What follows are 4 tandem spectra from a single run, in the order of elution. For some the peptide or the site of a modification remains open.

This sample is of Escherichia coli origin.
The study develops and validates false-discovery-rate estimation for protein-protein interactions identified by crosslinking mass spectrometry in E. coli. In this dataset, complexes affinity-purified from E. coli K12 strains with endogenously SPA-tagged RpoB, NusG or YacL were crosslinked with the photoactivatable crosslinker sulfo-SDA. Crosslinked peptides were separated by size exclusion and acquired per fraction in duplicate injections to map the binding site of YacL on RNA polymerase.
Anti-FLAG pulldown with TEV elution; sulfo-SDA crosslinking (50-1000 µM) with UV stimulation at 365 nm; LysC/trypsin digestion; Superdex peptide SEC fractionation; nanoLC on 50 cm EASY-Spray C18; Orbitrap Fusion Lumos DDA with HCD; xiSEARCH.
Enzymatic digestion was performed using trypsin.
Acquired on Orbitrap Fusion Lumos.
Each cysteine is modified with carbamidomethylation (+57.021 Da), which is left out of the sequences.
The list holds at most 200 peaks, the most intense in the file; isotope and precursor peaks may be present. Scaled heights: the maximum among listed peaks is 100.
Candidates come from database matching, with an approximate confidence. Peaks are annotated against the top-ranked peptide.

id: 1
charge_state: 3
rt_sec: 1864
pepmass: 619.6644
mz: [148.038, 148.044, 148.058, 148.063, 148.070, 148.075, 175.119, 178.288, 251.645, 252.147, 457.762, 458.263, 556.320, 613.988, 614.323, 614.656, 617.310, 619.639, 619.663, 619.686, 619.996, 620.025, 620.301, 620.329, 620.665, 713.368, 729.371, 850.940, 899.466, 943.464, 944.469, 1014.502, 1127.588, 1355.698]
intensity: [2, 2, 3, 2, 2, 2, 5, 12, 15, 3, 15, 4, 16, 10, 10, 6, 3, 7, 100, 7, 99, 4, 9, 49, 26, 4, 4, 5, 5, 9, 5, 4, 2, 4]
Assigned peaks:
175.12  y1
251.65  y4²⁺
617.31  y5
457.76  y8²⁺
850.94  y15²⁺
729.37  b6
943.46  b8
1014.50  b9
1127.59  b10
1355.70  b12
713.37  y6-NH3
613.99  prec-NH3³⁺
619.66  prec³⁺
252.15  y4²⁺ M+1
458.26  y8²⁺ M+1
614.32  prec-NH3³⁺ M+1
614.66  prec-NH3³⁺ M+2
620.00  prec³⁺ M+1
620.33  prec³⁺ M+2
620.67  prec³⁺ M+3
944.47  b8 M+1
Assignment: RMLQEAVDALLDNGRR
Confidence in the match: secure, 99%
Molecular formula: C76H133N27O25S
Monoisotopic mass: 1855.9687 Da
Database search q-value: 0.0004
From protein: DNA-directed RNA polymerase subunit beta' (rpoC, P0A8T8)
Residues: 297-312
Organism: Escherichia coli

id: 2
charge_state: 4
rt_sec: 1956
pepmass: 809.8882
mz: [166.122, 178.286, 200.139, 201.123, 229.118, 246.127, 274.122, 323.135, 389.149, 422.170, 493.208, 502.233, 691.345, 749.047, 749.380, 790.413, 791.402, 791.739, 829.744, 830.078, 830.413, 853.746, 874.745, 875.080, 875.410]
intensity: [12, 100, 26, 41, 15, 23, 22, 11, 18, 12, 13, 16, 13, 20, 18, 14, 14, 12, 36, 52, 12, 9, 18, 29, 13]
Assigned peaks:
422.17  y3
493.21  y4
691.35  y6
790.41  y7
874.75  y26³⁺
229.12  b2
389.15  b3
502.23  b4
201.12  a2
875.08  y26³⁺ M+1
875.41  y26³⁺ M+2
Assignment: DICLIPASAHGTNPASAHMAGM(+15.99)QVVVVACDK
Confidence in the match: uncertain, 50%
Other contenders: DICLIPASAHGTNPASAHM(+15.99)AGMQVVVVACDK - uncertain, 40%
The fragments leave the site open.
From protein: Glycine dehydrogenase (decarboxylating) (gcvP, Q8XD33)
Residues: 596-626
Organism: Escherichia coli

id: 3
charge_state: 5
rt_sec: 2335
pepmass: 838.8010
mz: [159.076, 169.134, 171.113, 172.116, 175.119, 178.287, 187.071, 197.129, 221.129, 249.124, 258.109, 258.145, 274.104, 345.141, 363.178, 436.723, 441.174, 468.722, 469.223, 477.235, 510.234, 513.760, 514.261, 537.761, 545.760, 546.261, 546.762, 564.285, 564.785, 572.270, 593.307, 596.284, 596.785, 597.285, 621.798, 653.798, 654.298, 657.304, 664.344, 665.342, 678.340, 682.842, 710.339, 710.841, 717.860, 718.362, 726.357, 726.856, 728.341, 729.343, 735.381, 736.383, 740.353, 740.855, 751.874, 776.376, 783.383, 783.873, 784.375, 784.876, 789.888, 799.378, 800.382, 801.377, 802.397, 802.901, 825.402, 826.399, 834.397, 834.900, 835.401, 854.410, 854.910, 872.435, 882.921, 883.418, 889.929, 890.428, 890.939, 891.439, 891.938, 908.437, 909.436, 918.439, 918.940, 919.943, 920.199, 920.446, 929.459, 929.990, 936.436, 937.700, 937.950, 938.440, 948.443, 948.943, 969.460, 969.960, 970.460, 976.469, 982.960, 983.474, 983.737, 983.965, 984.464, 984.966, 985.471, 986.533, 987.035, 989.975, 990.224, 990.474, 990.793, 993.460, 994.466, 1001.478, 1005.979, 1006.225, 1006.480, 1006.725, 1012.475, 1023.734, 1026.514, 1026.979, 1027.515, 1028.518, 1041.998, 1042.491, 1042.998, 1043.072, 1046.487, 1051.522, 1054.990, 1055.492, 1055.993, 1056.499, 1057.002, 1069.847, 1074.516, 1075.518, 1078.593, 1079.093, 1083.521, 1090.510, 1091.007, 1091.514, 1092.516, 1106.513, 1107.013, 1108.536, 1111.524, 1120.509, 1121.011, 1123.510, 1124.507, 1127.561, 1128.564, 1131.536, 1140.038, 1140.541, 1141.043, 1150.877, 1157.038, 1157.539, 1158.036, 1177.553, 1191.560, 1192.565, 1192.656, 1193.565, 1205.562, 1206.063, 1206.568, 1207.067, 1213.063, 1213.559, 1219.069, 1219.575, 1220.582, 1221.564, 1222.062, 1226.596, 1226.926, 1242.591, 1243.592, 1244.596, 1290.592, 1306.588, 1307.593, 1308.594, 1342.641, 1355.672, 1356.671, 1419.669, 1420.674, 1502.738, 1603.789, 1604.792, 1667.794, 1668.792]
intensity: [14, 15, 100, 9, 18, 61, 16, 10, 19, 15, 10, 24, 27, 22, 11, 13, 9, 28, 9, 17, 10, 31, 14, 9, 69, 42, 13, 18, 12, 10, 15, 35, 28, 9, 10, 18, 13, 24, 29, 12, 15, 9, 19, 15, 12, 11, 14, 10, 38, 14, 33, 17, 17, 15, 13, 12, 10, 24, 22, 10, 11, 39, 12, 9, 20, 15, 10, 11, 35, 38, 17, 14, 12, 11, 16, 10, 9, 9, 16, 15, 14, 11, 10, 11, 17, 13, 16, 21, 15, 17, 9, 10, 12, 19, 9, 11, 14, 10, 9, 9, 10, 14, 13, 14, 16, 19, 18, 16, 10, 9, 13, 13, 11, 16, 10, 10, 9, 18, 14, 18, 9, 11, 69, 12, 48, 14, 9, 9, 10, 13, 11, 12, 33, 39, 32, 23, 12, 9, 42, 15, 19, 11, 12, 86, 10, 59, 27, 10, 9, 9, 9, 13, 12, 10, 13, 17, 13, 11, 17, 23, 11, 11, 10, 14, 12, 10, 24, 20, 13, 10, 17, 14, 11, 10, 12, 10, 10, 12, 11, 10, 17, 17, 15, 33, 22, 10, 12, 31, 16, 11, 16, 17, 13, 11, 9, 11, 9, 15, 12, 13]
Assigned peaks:
175.12  y1
510.23  y4
657.30  y5
728.34  y6
799.38  y7
936.44  y8
468.72  y8²⁺
993.46  y9
1090.51  y10
545.76  y10²⁺
1191.56  y11
596.28  y11²⁺
1306.59  y12
653.80  y12²⁺
1419.67  y13
710.34  y13²⁺
783.87  y14²⁺
1667.79  y15
834.40  y15²⁺
890.94  y16²⁺
1042.00  y19²⁺
1106.51  y20²⁺
1157.04  y21²⁺
1221.56  y22²⁺
171.11  b2
258.15  b3
572.27  b7
1108.54  b12
825.40  b17²⁺
1111.52  b22²⁺
1140.04  b23²⁺
1205.56  b24²⁺
593.31  y5-CH4SO
664.34  y6-CH4SO
735.38  y7-CH4SO
872.44  y8-CH4SO
436.72  y8-CH4SO²⁺
929.46  y9-CH4SO
1026.51  y10-CH4SO
513.76  y10-CH4SO²⁺
1127.56  y11-CH4SO
564.29  y11-CH4SO²⁺
1242.59  y12-CH4SO
621.80  y12-CH4SO²⁺
1355.67  y13-CH4SO
678.34  y13-CH4SO²⁺
1502.74  y14-CH4SO
751.87  y14-CH4SO²⁺
1603.79  y15-CH4SO
802.40  y15-CH4SO²⁺
1074.52  y20-CH4SO²⁺
1131.54  b23-NH3²⁺
258.11  internal GEA
274.10  internal SGE
345.14  internal TEN
363.18  internal PGHA
477.24  internal TFLD
172.12  b2 M+1
469.22  y8²⁺ M+1
514.26  y10-CH4SO²⁺ M+1
546.26  y10²⁺ M+1
546.76  y10²⁺ M+2
564.79  y11-CH4SO²⁺ M+1
596.79  y11²⁺ M+1
597.29  y11²⁺ M+2
654.30  y12²⁺ M+1
665.34  y6-CH4SO M+1
710.84  y13²⁺ M+1
729.34  y6 M+1
736.38  y7-CH4SO M+1
784.38  y14²⁺ M+1
784.88  y14²⁺ M+2
800.38  y7 M+1
802.90  y15-CH4SO²⁺ M+1
834.90  y15²⁺ M+1
835.40  y15²⁺ M+2
891.44  y16²⁺ M+1
891.94  y16²⁺ M+2
994.47  y9 M+1
1027.52  y10-CH4SO M+1
1028.52  y10-CH4SO M+2
1042.49  y19²⁺ M+1
1043.00  y19²⁺ M+2
1091.51  y10 M+1
1092.52  y10 M+2
1107.01  y20²⁺ M+1
1128.56  y11-CH4SO M+1
1140.54  b23²⁺ M+1
1141.04  b23²⁺ M+2
1157.54  y21²⁺ M+1
1158.04  y21²⁺ M+2
1192.57  y11 M+1
1193.57  y11 M+2
1206.06  b24²⁺ M+1
1206.57  b24²⁺ M+2
1207.07  b24²⁺ M+3
1222.06  y22²⁺ M+1
1243.59  y12-CH4SO M+1
1244.60  y12-CH4SO M+2
1307.59  y12 M+1
1308.59  y12 M+2
1356.67  y13-CH4SO M+1
1420.67  y13 M+1
1604.79  y15-CH4SO M+1
1668.79  y15 M+1
Assignment: VASGEAGGITQHIGAYHVETENGMITFLDTPGHAAFTSM(+15.99)R
Confidence in the match: probable, 90%
Molecular formula: C181H277N51O60S2
Monoisotopic mass: 4188.9633 Da
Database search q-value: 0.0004
From protein: Translation initiation factor IF-2 (infB, P0A706)
Residues: 416-455
Organism: Escherichia coli

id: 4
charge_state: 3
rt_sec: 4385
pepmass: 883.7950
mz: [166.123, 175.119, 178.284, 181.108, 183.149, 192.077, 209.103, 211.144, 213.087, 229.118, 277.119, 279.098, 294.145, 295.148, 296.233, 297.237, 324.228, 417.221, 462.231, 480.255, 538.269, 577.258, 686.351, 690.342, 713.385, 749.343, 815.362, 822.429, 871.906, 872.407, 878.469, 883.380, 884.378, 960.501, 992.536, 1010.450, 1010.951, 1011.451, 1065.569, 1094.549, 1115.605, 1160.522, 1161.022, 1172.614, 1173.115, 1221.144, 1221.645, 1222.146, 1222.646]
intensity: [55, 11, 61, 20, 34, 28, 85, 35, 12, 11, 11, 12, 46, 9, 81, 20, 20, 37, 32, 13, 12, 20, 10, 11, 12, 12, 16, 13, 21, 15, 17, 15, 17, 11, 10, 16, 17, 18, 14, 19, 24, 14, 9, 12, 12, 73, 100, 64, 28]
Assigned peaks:
175.12  y1
417.22  y4
480.26  y9²⁺
878.47  y16²⁺
1065.57  y19²⁺
1172.61  y21²⁺
1221.14  y22²⁺
209.10  b2
181.11  a2
686.35  internal PDVFNI
1173.12  y21²⁺ M+1
1221.65  y22²⁺ M+1
1222.15  y22²⁺ M+2
1222.65  y22²⁺ M+3
Assignment: AHPDVFNILLQVLDDGRLTDGQGR
Confidence in the match: probable, 90%
Molecular formula: C115H185N35O37
Monoisotopic mass: 2648.3671 Da
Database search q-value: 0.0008
From protein: Chaperone protein ClpB (clpB, P63285)
Residues: 682-705
Organism: Escherichia coli